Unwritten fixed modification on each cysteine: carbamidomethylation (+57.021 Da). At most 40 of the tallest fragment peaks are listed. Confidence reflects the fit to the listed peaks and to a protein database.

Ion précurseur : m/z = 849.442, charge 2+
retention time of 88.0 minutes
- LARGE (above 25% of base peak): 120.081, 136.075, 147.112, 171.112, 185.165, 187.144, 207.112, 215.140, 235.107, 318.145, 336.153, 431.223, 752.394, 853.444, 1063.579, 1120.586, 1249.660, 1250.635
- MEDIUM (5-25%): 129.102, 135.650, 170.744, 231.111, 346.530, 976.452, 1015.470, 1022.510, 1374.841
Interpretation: SFTIEGPLTSFGLSNK
Estimated confidence: 0.99
Formula: C77H120N18O25; Theoretical neutral mass: 1696.8672 Da; Matched intensity: 73%; Cleavages seen: 8 of 15; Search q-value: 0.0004; Protein: Apolipoprotein B-100 (APOB, P04114); Position in protein: 2947-2962; Species: Homo sapiens; Order taken from the database: S1-F2, P7-L8, S10-N15
Identified fragments:
m/z 120.081: F immonium
m/z 129.102: y1-H2O
m/z 147.112: y1
m/z 171.112: int. GL
m/z 187.144: int. TI-CO
m/z 207.112: a2
m/z 215.140: int. TI
m/z 235.107: b2
m/z 318.145: b3-H2O
m/z 336.153: b3
m/z 431.223: b4-H2O
m/z 752.394: y7
m/z 853.444: y8
m/z 1063.579: y10
m/z 1120.586: y11
m/z 1249.660: y12

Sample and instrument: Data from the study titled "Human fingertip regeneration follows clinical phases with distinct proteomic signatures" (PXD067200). The sample analysed here came from Homo sapiens. Sample details: material: wound fluid; clinical group: fingertip amputation wound; treatment: silicone finger cap. The proteins were cleaved with trypsin. The mass spectrometer used for acquisition was Q Exactive HF.